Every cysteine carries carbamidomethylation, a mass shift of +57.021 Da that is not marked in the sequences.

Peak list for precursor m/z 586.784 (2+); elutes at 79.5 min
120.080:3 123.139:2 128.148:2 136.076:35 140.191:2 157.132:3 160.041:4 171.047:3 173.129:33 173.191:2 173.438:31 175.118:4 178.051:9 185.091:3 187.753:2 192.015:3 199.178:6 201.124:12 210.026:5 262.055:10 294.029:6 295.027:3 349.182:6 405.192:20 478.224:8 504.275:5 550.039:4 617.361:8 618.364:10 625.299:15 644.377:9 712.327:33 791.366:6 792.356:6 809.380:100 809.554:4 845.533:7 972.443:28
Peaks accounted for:
y1 175.118
y3 349.182
y4 478.224
y5 625.299
y6 712.327
y7 809.380
y7²⁺ 405.192
y8 972.443
b2 201.124
y7-H2O 791.366
y7-NH3 792.356
a2 173.129
internal PS 185.091
imm(F) 120.080
imm(Y) 136.076
Best match: SIYPSFESSR [99%]
PTMs: none
Calculated mass: 1171.5510 Da
Intensity explained: 69%
Backbone bonds with an ion: 7 of 9
From protein: Tubulin polyglutamylase TTLL5 (Ttll5, Q8CHB8)
Protein positions: 410-419
Species: Mus musculus
Order not shown by the fragments: S1-I2

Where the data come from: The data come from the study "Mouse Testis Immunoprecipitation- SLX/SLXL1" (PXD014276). The sample originates from Mus musculus. Immunoprecipitation of SLX/SLXL1 from mouse testis lysate followed by mass spectrometry. Testes from wild type, Slx knockout, Slxl1 knockout and double knockout males were compared to identify interacting proteins. Experimental condition: material: testis lysate; treatment: SLX/SLXL1 antibody immunoprecipitation. The digesting enzyme was trypsin. Fragmentation was done with HCD.